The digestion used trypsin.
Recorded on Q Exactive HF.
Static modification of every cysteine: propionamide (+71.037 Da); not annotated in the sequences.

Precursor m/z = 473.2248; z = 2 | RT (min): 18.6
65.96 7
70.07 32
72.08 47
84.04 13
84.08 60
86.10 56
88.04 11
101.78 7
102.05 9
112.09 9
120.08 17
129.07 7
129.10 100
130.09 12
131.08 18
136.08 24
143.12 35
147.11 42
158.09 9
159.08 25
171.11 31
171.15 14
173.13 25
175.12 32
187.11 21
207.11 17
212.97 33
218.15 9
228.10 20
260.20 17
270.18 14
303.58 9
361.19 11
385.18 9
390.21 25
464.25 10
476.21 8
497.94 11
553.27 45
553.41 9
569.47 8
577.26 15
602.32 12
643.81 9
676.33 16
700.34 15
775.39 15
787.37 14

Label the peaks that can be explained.
175.12  y1
390.21  y3
553.27  y4
700.34  y5
787.37  y6
159.08  b2
158.09  y1-NH3
385.18  y6-H2O^2
228.10  b3-H2O
131.08  a2
84.04  Q-NH3 immonium
112.09  R-NH3 immonium
120.08  F immonium
136.08  Y immonium

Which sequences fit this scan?
ASSFYSQR
ID confidence: almost certain
Likely interfering peptide: AVVVTDGER/2 at m/z 473.25, with b2 171.11, b3 270.18, y3 361.19, y5 577.26, y6 676.33, y7 775.39